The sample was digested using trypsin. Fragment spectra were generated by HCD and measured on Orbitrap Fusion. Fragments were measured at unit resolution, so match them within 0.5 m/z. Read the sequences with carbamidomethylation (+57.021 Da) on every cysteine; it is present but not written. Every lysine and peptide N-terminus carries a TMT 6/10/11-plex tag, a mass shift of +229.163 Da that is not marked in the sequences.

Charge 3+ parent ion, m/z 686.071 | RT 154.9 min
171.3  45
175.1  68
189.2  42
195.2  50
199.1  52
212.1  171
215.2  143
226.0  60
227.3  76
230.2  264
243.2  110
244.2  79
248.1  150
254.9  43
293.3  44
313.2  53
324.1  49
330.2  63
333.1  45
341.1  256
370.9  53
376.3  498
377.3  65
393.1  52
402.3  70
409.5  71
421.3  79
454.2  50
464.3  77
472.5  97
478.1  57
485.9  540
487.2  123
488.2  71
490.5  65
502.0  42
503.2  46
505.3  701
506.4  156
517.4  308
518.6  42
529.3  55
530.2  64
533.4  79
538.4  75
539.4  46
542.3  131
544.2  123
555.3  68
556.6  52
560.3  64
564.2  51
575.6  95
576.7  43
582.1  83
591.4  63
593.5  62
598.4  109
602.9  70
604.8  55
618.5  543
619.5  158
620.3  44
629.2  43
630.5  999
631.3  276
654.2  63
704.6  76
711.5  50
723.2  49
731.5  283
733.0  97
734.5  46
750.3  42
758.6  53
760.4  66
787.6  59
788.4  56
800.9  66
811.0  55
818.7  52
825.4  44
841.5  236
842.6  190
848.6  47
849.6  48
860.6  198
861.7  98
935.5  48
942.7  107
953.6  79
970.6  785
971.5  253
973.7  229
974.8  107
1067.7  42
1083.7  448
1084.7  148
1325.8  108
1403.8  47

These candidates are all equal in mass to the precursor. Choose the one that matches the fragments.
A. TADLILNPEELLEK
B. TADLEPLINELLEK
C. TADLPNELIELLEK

TADLPNELIELLEK (C). How many b and y ions match? 12 for A, 12 for B and 15 for C.

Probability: 99%
Peak assignments: 630.5 is b4, 970.6 is b7, 505.3 is y2, 618.5 is y3, 485.9 is b7²⁺, 376.3 is y1, 1083.7 is b8, 517.4 is b3, 731.5 is y4, 631.3 is b4 13C, 971.5 is b7 13C, 841.5 is b6, 973.7 is y6, 860.6 is y5, 619.5 is y3 13C, 506.4 is y2 13C, 1084.7 is b8 13C, 542.3 is b8²⁺, 544.2 is y7²⁺, 1325.8 is b10, 974.8 is y6 13C, 861.7 is y5 13C, 402.3 is b2, 377.3 is y1 13C